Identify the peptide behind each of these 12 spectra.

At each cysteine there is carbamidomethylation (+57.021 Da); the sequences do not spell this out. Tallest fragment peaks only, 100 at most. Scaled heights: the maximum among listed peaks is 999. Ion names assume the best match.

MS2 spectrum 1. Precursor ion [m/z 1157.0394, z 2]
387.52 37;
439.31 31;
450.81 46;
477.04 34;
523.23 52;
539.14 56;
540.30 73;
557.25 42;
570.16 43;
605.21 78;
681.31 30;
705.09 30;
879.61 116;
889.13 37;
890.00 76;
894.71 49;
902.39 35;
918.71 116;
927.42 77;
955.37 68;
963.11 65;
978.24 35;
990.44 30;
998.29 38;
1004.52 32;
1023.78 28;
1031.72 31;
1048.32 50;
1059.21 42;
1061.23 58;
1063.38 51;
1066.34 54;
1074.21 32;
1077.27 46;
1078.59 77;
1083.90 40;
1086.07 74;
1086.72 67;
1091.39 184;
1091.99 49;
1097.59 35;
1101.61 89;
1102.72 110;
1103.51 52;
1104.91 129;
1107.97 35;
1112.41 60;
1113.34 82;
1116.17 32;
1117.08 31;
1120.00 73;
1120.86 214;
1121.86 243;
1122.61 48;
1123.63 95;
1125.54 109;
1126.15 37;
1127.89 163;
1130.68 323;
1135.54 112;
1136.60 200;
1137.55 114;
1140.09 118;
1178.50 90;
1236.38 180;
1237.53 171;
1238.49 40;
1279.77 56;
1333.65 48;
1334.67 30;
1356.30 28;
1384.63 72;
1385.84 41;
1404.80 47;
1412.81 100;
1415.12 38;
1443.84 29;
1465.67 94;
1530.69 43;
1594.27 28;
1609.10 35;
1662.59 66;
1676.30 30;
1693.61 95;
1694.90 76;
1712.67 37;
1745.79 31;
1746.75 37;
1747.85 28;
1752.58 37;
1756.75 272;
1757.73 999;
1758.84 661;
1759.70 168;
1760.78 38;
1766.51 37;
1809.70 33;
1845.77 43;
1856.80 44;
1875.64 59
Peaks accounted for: 681.31 -> y5; 1135.54 -> y10; 1236.38 -> y11; 1530.69 -> y13; 1756.75 -> y15; 557.25 -> b6; 1178.50 -> b11; 1745.79 -> b17; 539.14 -> b6-H2O; 540.30 -> b6-NH3; 902.39 -> a9; 1237.53 -> y11 iso1; 1746.75 -> b17 iso1
Match: TGGNQVPEM[Oxidation]FTPANTAIYEEK (confidence 0.90)
Molecular formula: C100H153N25O36S
Matched intensity: 14%
Protein: Tyrosinase copper-binding domain-containing protein (KP509_05G097300, A0A8T2UP64)
Location: 187-207

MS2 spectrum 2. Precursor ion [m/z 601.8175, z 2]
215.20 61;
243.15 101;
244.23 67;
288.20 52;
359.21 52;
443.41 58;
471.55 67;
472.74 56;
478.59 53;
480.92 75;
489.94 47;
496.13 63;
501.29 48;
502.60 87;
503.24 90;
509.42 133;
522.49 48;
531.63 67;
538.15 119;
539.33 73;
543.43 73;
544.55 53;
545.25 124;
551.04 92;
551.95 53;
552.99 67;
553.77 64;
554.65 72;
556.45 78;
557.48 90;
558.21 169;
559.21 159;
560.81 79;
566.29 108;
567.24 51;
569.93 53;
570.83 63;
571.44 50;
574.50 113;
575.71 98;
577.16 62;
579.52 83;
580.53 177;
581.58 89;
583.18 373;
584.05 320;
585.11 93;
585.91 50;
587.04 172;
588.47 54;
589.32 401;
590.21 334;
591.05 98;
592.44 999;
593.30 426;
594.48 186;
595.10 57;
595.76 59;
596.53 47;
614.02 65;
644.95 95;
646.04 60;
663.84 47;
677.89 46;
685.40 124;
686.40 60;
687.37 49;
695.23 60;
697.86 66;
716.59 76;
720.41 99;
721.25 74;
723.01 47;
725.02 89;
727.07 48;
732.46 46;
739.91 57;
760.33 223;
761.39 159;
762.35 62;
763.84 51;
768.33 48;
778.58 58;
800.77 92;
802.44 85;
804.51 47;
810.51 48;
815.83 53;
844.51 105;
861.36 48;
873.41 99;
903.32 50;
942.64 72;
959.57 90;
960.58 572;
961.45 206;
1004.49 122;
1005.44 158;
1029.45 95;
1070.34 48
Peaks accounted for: 288.20 -> y2; 760.33 -> y6; 873.41 -> y7; 960.58 -> y8; 545.25 -> y9^2; 243.15 -> b2; 558.21 -> b5; 802.44 -> b7; 215.20 -> a2; 592.44 -> parent-H2O^2; 961.45 -> y8 iso1
Match: LESIDEDILR (confidence 0.99)
Molecular formula: C51H87N13O20
Matched intensity: 24%
Protein: E1 ubiquitin-activating enzyme (KP509_34G062100, A0A8T2QLB2)
Location: 421-430

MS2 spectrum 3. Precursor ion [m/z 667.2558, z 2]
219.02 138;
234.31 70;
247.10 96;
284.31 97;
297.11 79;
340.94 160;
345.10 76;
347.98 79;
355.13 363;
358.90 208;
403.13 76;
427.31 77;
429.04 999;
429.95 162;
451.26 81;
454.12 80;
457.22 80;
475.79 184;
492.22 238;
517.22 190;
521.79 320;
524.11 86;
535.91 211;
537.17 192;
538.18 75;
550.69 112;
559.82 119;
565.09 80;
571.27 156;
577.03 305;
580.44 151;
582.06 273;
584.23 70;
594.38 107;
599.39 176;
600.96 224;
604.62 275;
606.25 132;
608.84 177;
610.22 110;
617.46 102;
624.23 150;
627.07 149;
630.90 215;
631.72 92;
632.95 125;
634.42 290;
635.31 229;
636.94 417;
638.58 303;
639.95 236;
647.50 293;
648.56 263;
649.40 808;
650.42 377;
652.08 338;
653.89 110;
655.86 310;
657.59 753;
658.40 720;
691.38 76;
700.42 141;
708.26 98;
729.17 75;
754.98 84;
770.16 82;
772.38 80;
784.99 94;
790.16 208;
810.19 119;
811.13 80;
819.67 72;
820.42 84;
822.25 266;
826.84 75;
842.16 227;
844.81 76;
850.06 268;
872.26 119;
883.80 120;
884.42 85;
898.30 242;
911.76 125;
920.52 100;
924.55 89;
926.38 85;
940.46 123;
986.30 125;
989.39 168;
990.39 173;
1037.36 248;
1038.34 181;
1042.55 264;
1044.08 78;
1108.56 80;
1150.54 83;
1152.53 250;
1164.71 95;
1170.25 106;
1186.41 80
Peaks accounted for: 297.11 -> y2; 524.11 -> y5; 989.39 -> y10; 345.10 -> b4; 492.22 -> b5; 606.25 -> b7; 810.19 -> b9; 924.55 -> b11; 1037.36 -> b12; 1152.53 -> b13; 811.13 -> b9 iso1; 1038.34 -> b12 iso1
Match: DSAAM[Oxidation]GGGM[Oxidation]GGLDY (confidence 0.90)
Molecular formula: C52H80N14O23S2
Matched intensity: 10%
Protein: Uncharacterized protein (KP509_25G075100, A0A8T2RSJ1)
Location: 560-573

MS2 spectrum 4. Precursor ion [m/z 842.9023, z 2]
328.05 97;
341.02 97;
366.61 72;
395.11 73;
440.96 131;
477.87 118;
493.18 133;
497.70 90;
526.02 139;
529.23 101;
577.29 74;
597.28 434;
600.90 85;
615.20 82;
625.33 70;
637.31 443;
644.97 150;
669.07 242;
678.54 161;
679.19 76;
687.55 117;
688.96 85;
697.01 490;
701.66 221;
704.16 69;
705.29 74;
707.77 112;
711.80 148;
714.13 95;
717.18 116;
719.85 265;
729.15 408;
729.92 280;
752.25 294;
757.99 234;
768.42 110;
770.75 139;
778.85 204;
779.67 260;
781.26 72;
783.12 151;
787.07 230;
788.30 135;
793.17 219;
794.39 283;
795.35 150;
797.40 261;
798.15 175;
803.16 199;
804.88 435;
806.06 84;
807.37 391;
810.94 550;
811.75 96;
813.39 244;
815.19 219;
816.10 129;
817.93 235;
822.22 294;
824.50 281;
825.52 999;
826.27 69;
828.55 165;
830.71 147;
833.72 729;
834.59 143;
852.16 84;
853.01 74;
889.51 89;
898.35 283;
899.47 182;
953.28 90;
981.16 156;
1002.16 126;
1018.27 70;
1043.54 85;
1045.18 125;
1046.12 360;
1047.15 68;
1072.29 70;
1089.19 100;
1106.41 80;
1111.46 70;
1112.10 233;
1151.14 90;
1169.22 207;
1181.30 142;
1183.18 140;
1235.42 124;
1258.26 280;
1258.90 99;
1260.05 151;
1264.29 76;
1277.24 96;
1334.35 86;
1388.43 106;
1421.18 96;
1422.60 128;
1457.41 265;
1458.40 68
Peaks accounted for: 597.28 -> y5; 797.40 -> y7; 898.35 -> y8; 1457.41 -> y14; 729.15 -> y14^2; 833.72 -> parent-H2O^2; 899.47 -> y8 iso1; 1458.40 -> y14 iso1
Match: VQAQGGVM[Oxidation]TAETGTYR (confidence 0.98)
Molecular formula: C69H113N21O26S
Matched intensity: 14%

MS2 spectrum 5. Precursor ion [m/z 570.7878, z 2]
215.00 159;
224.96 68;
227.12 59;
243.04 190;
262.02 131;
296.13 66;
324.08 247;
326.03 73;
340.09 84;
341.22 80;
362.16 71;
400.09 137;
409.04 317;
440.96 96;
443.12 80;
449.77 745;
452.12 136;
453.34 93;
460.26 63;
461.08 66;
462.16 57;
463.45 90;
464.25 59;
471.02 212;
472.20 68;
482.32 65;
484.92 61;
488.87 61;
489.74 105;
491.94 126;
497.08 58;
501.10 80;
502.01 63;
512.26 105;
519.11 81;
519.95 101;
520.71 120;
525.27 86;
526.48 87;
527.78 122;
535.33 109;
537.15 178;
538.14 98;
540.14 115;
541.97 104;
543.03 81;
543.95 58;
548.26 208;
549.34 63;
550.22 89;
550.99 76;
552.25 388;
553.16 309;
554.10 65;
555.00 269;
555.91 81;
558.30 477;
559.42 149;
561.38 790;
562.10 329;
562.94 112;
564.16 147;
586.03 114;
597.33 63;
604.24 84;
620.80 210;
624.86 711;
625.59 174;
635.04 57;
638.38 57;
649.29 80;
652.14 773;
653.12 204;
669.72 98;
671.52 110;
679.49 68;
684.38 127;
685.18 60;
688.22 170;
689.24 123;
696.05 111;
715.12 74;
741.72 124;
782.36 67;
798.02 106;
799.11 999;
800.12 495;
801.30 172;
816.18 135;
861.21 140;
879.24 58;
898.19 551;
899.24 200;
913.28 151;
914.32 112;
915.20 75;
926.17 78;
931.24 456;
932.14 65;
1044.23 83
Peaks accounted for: 262.02 -> y2; 409.04 -> y3; 537.15 -> y4; 652.14 -> y5; 799.11 -> y6; 400.09 -> y6^2; 898.19 -> y7; 449.77 -> y7^2; 243.04 -> b2; 604.24 -> b5; 879.24 -> b7; 519.11 -> y4-H2O; 635.04 -> y5-NH3; 224.96 -> b2-H2O; 324.08 -> b3-H2O; 471.02 -> b4-H2O; 715.12 -> b6-NH3; 861.21 -> b7-H2O; 215.00 -> a2; 461.08 -> a4; 561.38 -> parent-H2O^2; 472.20 -> b4-H2O iso1; 653.12 -> y5 iso1; 800.12 -> y6 iso1; 899.24 -> y7 iso1
Match: EIVFDQFSR (confidence 0.99)
Molecular formula: C52H77N13O16
Matched intensity: 42%
Protein: Uncharacterized protein (KP509_03G036700, A0A8T2UYU1)
Location: 66-74

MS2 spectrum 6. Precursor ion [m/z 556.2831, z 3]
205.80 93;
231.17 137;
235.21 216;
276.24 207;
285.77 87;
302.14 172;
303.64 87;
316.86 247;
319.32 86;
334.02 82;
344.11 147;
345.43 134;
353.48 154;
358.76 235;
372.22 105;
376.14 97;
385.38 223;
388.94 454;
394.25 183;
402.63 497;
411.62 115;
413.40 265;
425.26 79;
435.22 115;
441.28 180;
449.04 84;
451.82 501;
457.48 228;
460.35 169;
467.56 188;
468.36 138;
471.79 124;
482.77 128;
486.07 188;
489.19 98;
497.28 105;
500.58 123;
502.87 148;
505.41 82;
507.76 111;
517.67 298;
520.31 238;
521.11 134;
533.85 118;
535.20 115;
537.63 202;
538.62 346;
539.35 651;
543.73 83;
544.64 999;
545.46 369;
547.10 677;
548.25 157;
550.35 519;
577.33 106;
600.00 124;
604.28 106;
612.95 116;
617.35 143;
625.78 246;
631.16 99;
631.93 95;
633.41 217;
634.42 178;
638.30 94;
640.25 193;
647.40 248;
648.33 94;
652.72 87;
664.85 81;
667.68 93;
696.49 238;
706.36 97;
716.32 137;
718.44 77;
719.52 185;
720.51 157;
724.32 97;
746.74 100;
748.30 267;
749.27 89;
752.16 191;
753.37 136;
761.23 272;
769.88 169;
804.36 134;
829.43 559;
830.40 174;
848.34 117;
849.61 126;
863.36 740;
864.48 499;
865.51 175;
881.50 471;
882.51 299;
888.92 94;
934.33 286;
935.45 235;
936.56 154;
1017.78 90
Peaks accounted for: 276.24 -> y2; 388.94 -> y3; 633.41 -> y5; 748.30 -> y6; 863.36 -> y7; 934.33 -> y8; 600.00 -> y10^2; 769.88 -> y13^2; 235.21 -> b4^2; 804.36 -> b7; 402.63 -> b7^2; 460.35 -> b8^2; 517.67 -> b9^2; 696.49 -> b12^2; 550.35 -> parent-H2O^3; 749.27 -> y6 iso1; 864.48 -> y7 iso1
Match: KKPDYTADDMILEK (confidence 0.99)
Molecular formula: C73H119N17O25S
Matched intensity: 25%
Protein: NAD-dependent epimerase/dehydratase domain-containing protein (KP509_11G048000, A0A8T2TU57)
Location: 380-393

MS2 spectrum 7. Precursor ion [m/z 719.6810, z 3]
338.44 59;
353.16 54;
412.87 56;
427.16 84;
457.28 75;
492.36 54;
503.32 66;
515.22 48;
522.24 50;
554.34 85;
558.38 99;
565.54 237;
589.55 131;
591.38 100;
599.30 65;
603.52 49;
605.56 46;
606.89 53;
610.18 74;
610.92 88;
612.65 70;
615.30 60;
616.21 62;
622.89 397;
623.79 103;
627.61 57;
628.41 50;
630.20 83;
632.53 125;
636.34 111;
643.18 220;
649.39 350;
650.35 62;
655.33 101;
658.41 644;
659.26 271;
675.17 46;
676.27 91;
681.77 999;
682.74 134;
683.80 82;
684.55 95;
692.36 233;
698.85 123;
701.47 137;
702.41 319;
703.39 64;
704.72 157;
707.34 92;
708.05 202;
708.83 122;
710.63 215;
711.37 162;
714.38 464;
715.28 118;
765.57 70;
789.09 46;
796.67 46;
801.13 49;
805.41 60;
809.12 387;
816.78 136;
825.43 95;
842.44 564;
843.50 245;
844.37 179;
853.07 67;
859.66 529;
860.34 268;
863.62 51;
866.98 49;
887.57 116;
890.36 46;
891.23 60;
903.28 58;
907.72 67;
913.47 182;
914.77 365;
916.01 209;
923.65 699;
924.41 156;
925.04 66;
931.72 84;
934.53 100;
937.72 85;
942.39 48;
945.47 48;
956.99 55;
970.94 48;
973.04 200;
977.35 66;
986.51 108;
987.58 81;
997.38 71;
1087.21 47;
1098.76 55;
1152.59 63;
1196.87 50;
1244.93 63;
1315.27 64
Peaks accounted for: 842.44 -> y7; 913.47 -> y8; 610.92 -> y10^2; 622.89 -> b11^2; 658.41 -> b12^2; 809.12 -> b15^2; 711.37 -> y6-H2O; 825.43 -> y7-NH3; 649.39 -> b12-H2O^2; 843.50 -> y7 iso1
Match: IPSTDRVPACFAIMGACYK (confidence 0.90)
Molecular formula: C94H149N25O27S3
Matched intensity: 22%
Protein: Pentatricopeptide repeat-containing protein (KP509_28G059600, A0A8T2RF88)
Location: 603-621

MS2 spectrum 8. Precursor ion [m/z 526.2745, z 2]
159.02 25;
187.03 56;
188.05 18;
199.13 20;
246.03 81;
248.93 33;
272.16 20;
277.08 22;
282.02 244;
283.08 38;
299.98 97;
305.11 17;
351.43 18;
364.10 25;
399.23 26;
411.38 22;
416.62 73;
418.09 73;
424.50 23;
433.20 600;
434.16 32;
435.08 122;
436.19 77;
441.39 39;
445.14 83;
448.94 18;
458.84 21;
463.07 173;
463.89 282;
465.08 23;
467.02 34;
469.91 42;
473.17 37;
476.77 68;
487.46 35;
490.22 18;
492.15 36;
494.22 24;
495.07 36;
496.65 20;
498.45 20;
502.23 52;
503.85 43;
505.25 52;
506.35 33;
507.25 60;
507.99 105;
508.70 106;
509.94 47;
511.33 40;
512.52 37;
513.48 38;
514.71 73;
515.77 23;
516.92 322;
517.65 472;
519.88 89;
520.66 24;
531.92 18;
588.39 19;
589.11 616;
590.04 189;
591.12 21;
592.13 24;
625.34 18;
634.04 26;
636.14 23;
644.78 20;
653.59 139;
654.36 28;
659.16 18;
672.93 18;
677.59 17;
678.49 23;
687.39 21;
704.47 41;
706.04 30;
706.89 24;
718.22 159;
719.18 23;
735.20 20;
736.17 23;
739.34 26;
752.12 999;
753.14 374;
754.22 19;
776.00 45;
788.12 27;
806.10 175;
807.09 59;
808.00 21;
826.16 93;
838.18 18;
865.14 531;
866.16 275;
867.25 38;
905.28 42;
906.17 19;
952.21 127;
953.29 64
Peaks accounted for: 246.03 -> y2; 418.09 -> y4; 589.11 -> y6; 752.12 -> y7; 865.14 -> y8; 433.20 -> y8^2; 952.21 -> y9; 187.03 -> b2; 299.98 -> b3; 463.07 -> b4; 634.04 -> b6; 806.10 -> b8; 905.28 -> b9; 282.02 -> b3-H2O; 445.14 -> b4-H2O; 788.12 -> b8-H2O; 435.08 -> a4; 516.92 -> parent-H2O^2; 590.04 -> y6 iso1; 753.14 -> y7 iso1; 807.09 -> b8 iso1; 866.16 -> y8 iso1; 906.17 -> b9 iso1; 953.29 -> y9 iso1
Match: VSIYGNGDVK (confidence 0.99)
Molecular formula: C46H74N12O16
Matched intensity: 60%

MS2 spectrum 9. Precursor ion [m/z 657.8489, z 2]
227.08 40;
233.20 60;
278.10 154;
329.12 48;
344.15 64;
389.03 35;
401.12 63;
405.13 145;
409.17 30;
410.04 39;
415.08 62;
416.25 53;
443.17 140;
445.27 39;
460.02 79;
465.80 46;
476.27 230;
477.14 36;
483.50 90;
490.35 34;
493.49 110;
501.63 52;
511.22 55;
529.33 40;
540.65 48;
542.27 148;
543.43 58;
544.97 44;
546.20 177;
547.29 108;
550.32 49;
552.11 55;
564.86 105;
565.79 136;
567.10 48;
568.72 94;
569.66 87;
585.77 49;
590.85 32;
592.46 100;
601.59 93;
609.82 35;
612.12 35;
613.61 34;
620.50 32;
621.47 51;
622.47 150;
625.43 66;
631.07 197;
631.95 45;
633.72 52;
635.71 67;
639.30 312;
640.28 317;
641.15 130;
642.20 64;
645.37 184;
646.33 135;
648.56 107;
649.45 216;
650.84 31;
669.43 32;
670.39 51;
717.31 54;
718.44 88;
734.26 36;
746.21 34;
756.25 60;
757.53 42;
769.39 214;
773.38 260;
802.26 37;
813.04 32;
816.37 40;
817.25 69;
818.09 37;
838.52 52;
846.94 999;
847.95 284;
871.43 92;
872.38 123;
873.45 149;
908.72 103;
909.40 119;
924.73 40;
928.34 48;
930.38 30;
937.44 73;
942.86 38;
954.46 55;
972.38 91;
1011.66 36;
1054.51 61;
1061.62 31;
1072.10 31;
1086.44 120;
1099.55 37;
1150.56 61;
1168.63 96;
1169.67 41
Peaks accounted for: 546.20 -> y5; 645.37 -> y6; 773.38 -> y7; 872.38 -> y8; 1086.44 -> y10; 443.17 -> b4; 542.27 -> b5; 670.39 -> b6; 769.39 -> b7; 1168.63 -> b11; 937.44 -> b9-NH3; 1150.56 -> b11-H2O; 415.08 -> a4; 543.43 -> b5 iso1; 1169.67 -> b11 iso1
Match: VEDVVQVGQDVK (confidence 0.99)
Molecular formula: C56H95N15O21
Matched intensity: 19%
Protein: S1 motif domain-containing protein (KP509_32G048200, A0A8T2QT36)
Location: 189-200

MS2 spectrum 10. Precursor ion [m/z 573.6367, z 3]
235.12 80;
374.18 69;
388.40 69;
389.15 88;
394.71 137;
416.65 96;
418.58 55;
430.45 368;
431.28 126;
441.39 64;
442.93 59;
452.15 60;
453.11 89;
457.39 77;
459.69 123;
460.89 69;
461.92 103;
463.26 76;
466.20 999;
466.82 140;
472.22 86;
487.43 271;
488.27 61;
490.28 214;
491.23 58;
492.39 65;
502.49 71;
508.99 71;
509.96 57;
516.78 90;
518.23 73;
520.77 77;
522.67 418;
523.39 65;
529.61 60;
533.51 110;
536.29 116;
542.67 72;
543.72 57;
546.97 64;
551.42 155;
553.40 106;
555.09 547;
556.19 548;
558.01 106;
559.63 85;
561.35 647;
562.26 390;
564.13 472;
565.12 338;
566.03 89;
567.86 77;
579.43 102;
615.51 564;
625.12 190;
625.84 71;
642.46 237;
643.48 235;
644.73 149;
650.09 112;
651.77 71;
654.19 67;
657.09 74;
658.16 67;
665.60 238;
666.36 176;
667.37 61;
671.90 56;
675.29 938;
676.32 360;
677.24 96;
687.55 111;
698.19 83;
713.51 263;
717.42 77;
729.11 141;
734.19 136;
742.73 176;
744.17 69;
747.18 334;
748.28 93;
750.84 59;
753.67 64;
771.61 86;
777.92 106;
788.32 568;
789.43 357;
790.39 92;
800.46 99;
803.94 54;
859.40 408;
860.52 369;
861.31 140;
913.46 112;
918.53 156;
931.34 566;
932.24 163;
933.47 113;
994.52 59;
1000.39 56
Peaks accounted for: 389.15 -> y3; 490.28 -> y4; 561.35 -> y5; 675.29 -> y6; 788.32 -> y7; 394.71 -> y7^2; 859.40 -> y8; 650.09 -> y13^2; 742.73 -> y15^2; 235.12 -> b2; 747.18 -> b8; 374.18 -> b8^2; 931.34 -> b10; 466.20 -> b10^2; 615.51 -> b13^2; 472.22 -> y4-H2O; 713.51 -> b15-H2O^2; 430.45 -> y8^2 or b9^2; 522.67 -> b11^2 or y10^2; 491.23 -> y4 iso1; 748.28 -> b8 iso1; 789.43 -> y7 iso1; 932.24 -> b10 iso1
Match: YAADSAPALAINATIEK (confidence 0.99)
Molecular formula: C76H123N19O26
Matched intensity: 44%
Protein: Photosystem I reaction center subunit III (KP509_34G046500, A0A8T2QKF3)
Location: 119-135

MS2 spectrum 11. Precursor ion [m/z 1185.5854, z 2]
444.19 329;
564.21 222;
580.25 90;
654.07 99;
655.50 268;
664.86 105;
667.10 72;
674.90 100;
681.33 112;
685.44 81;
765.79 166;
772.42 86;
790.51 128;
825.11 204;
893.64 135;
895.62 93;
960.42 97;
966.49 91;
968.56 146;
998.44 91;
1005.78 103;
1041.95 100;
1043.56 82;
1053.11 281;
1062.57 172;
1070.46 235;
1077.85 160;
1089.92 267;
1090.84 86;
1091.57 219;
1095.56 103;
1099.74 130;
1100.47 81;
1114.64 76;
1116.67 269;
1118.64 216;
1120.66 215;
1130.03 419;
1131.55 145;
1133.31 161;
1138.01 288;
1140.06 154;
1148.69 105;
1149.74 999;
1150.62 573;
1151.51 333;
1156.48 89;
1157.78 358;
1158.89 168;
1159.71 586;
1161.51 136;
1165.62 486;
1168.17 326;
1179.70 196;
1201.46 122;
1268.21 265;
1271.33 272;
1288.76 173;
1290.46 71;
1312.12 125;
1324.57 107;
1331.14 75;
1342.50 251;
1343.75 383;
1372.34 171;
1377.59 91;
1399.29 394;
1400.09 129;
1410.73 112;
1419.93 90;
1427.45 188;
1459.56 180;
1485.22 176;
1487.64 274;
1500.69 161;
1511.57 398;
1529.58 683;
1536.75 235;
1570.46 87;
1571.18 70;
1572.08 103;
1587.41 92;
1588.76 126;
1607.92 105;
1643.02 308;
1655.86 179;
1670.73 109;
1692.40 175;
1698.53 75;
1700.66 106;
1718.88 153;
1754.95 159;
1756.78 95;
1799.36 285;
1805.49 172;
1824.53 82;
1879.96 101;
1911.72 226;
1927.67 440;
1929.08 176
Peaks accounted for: 444.19 -> y4; 654.07 -> y6; 998.44 -> y9; 1342.50 -> y12; 1754.95 -> y16; 1271.33 -> b12; 1372.34 -> b13; 1459.56 -> b14; 1324.57 -> y12-H2O; 1698.53 -> b16-H2O; 1114.64 -> a11; 1099.74 -> y20^2 or y10
Match: DGSQLDLLSVNETSQEPLPEAK (confidence 0.90)
Molecular formula: C100H164N26O40
Matched intensity: 10%
Protein: Eukaryotic translation initiation factor 3 subunit D (KP509_05G054900, A0A8T2ULP0)
Location: 277-298

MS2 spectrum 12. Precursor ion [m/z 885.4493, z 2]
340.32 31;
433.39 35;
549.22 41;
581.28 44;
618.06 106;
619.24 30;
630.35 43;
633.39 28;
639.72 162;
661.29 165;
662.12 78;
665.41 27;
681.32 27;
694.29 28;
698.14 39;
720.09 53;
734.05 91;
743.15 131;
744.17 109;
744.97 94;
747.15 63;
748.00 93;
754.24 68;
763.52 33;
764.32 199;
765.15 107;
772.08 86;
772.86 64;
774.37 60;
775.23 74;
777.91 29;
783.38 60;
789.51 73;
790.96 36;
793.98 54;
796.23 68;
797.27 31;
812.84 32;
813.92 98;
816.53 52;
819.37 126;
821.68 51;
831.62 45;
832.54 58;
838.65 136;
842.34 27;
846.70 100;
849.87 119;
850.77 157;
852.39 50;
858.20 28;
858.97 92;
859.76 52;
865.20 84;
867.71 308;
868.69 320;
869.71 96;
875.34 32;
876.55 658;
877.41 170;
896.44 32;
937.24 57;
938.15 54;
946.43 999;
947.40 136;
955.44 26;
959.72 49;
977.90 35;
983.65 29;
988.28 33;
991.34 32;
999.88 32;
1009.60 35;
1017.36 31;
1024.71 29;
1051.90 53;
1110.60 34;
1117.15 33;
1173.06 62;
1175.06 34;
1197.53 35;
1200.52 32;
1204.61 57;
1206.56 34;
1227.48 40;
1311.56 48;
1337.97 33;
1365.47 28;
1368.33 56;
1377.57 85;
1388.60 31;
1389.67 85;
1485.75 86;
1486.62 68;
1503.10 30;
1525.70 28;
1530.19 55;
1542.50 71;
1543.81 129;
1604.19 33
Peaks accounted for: 661.29 -> y6; 875.34 -> y8; 1204.61 -> y11; 1388.60 -> y13; 1485.75 -> y14; 772.08 -> y15^2; 1525.70 -> y15-NH3; 549.22 -> b6-NH3; 764.32 -> b8-H2O; 876.55 -> parent-H2O^2; 662.12 -> y6 iso1; 765.15 -> b8-H2O iso1; 1486.62 -> y14 iso1
Match: QVGPPSSEILTAEEGQK (confidence 0.99)
Molecular formula: C75H124N20O29
Matched intensity: 20%

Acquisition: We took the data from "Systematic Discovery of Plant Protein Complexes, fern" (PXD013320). The sample is from Ceratopteris richardii. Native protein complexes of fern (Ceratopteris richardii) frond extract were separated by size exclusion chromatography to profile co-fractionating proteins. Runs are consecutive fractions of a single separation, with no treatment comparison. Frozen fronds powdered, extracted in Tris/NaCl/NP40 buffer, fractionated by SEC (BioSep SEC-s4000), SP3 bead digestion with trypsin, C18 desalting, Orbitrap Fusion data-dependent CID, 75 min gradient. Protease used: trypsin. Acquisition was done on Orbitrap Fusion. Fragments were measured at unit resolution, so match them within 0.5 m/z.